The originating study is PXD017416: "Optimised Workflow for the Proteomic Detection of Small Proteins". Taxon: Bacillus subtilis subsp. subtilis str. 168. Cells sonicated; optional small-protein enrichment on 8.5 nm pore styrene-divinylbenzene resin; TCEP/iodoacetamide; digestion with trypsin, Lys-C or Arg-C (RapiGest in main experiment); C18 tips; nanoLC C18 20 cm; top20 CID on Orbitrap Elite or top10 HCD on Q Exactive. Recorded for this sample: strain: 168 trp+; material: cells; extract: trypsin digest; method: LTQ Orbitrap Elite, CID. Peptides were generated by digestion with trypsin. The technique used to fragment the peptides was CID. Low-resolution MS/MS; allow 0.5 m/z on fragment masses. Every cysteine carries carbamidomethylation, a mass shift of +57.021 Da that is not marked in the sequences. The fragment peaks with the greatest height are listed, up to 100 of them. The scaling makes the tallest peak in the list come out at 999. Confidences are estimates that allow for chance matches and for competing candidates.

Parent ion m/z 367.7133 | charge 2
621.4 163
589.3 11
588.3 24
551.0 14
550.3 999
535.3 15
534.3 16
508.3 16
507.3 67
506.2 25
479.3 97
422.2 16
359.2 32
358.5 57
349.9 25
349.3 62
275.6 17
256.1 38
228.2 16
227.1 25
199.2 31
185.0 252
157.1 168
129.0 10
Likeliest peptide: LAAGFQK (99%)
Modifications: none | Chemical formula: C34H55N9O9 | Calculated monoisotopic mass: 733.4123 Da | Error: -0.3 ppm | Explained intensity: 80% | Cleavages seen: 5 of 6 | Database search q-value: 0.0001 | Species: Bacillus subtilis | Neutral mass: 733.412 Da
Labelled peaks: 157.1 (a_2), 185.0 (b_2), 256.1 (b_3), 422.2 (y_3), 479.3 (y_4), 550.3 (y_5), 588.3 (b_6), 589.3 (b_6 isotope), 621.4 (y_6)